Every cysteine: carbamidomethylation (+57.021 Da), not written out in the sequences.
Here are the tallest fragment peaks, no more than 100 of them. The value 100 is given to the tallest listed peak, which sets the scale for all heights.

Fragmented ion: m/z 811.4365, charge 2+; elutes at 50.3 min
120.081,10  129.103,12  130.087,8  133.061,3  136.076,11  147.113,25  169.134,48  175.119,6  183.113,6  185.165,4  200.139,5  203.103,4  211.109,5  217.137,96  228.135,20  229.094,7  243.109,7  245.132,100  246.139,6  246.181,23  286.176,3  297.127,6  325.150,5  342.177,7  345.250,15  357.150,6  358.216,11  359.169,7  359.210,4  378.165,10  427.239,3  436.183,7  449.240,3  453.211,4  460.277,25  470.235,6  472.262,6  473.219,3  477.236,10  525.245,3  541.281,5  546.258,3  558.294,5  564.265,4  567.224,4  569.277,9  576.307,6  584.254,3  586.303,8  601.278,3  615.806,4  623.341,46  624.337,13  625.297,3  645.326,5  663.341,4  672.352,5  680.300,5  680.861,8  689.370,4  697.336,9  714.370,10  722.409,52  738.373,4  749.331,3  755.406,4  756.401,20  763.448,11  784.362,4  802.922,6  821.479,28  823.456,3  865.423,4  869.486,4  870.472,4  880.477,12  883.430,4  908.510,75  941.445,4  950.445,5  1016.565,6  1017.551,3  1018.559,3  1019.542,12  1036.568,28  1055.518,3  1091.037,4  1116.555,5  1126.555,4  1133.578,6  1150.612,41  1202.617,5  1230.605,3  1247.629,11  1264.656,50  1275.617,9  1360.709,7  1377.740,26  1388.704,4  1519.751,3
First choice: LMLNNQSVVYDVVK (confidence 0.99)
PTMs: none
Molecular formula: C72H120N18O22S
Monoisotopic mass: 1620.8545 Da
Bonds covered: 12 of 13
Order not fixed by the main ion series: L1-M2
Annotated peaks: {"y1-H2O": 129.103, "y1-NH3": 130.087, "imm Y": 136.076, "y1": 147.113, "int. LN-CO": 200.139, "a2": 217.137, "int. LN": 228.135, "int. NN": 229.094, "int. NQ": 243.109, "b2": 245.132, "b2 13C": 246.139, "y2": 246.181, "int. SVV": 286.176, "int. LNN": 342.177, "y3": 345.250, "int. NNQ": 357.150, "b3": 358.216, "int. MLN": 359.169, "int. VYD": 378.165, "int. SVVY": 449.240, "y4": 460.277, "int. LNNQ": 470.235, "b4": 472.262, "int. MLNN": 473.219, "int. VVYD": 477.236, "b5-NH3": 569.277, "b5": 586.303, "y5": 623.341, "y5 13C": 624.337, "y12-NH3 2+": 680.861, "y12 2+": 689.370, "b6-NH3": 697.336, "y6": 722.409, "b7-NH3": 784.362, "prec-NH3 2+": 802.922, "y7": 821.479, "b8-NH3": 883.430, "y8": 908.510, "y9-H2O": 1018.559, "y9-NH3": 1019.542, "y9": 1036.568, "y10-NH3": 1133.578, "y10": 1150.612, "y11-NH3": 1247.629, "y11": 1264.656, "y12-NH3": 1360.709, "y12": 1377.740}

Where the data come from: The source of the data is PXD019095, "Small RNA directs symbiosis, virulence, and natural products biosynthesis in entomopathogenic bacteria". organism=Photorhabdus laumondii. Protease: trypsin. What were the spectra measured on? Q Exactive.